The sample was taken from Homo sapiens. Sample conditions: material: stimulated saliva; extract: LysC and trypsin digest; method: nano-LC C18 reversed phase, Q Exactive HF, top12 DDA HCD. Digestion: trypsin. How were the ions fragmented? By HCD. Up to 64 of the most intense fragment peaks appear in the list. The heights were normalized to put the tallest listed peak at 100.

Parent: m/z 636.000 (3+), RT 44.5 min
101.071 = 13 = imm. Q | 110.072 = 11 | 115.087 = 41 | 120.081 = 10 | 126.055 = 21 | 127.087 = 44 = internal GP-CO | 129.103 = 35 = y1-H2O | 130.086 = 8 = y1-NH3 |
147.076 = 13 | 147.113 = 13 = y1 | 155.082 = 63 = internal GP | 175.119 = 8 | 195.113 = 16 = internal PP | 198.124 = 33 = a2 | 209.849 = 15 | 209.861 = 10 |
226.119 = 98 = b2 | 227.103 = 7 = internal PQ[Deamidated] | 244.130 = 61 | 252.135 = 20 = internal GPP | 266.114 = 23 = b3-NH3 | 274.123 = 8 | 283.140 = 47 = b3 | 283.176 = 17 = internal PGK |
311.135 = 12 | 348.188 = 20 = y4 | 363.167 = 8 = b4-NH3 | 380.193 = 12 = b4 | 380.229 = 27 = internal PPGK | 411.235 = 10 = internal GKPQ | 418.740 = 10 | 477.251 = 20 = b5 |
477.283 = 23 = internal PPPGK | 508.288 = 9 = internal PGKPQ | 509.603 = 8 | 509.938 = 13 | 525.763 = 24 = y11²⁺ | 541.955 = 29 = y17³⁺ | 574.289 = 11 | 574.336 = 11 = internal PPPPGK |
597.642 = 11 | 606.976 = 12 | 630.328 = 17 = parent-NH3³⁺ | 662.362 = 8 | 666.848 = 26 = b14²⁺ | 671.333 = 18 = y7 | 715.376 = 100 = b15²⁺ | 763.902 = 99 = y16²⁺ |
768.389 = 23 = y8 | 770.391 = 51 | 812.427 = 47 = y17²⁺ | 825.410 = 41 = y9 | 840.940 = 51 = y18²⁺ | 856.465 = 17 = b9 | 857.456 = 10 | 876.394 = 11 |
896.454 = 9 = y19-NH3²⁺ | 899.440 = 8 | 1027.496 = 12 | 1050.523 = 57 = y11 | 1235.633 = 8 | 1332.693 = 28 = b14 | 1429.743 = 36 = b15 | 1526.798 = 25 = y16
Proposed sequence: PQGPPPPGKPQGPPPQ[Deamidated]GGSK - almost certain, 99%
Mods: deamidation on Q16 | Elemental formula: C85H132N24O26 | Theoretical neutral mass: 1904.9745 Da | Intensity explained: 76% | Bonds covered: 12 of 19 | From protein: Basic salivary proline-rich protein 2 (PRB2, P02812) | Protein's organism: Homo sapiens | Precursor neutral mass: 1904.978 Da | Order taken from the database: P1-Q2, P6-K9, P10-Q11, G17-S19